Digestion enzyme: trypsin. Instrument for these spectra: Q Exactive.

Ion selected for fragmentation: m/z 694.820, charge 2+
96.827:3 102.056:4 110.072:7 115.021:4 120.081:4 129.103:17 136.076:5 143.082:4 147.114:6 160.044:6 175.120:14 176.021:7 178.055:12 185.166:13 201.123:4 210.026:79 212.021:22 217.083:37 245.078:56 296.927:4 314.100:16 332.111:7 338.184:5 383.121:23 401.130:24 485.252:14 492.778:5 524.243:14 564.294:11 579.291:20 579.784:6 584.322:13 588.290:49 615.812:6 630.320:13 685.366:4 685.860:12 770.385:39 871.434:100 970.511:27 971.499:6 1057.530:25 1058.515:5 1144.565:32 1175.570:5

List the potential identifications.
DESSVTGEVFYR (near certain)

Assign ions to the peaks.
102.056 is E immonium | 120.081 is F immonium | 136.076 is Y immonium | 175.120 is y1 | 201.123 is internal VT | 217.083 is a2 | 245.078 is b2 | 314.100 is b3-H2O | 332.111 is b3 | 338.184 is y2 | 401.130 is b4-H2O | 485.252 is y3 | 584.322 is y4 | 770.385 is y6 | 871.434 is y7 | 970.511 is y8 | 1057.530 is y9 | 1144.565 is y10